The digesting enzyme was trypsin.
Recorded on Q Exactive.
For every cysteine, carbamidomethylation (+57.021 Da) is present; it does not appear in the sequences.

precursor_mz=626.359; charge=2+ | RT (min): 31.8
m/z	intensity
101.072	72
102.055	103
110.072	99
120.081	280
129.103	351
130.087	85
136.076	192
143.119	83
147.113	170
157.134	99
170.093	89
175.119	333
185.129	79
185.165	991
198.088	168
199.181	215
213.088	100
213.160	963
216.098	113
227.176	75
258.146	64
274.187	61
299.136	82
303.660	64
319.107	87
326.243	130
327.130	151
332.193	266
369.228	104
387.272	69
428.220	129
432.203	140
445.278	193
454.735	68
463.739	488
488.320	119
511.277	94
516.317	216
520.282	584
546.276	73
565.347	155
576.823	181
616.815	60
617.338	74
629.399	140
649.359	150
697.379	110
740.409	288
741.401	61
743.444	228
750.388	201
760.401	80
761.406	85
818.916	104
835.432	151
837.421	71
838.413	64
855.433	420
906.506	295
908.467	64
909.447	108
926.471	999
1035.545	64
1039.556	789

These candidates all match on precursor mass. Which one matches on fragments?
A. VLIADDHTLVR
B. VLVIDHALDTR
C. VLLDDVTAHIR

Result: A, VLIADDHTLVR. Counting the matched b and y ions gives 14 for A, 5 for B and 8 for C.

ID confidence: 0.99
Peak identities:
ion	m/z
y1	175.119
y2	274.187
y3	387.272
y4	488.320
y6	740.409
y7	855.433
y7^2	428.220
y8	926.471
y8^2	463.739
y9	1039.556
y9^2	520.282
y10^2	576.823
b2	213.160
b3	326.243
y7-18	837.421
y7-17	838.413
y8-18	908.467
y8-17	909.447
y8-18^2	454.735
y9-18^2	511.277
a2	185.165
internal-IA-28	157.134
internal-IA	185.129
internal-LI-28	199.181
internal-LI	227.176
immonium H	110.072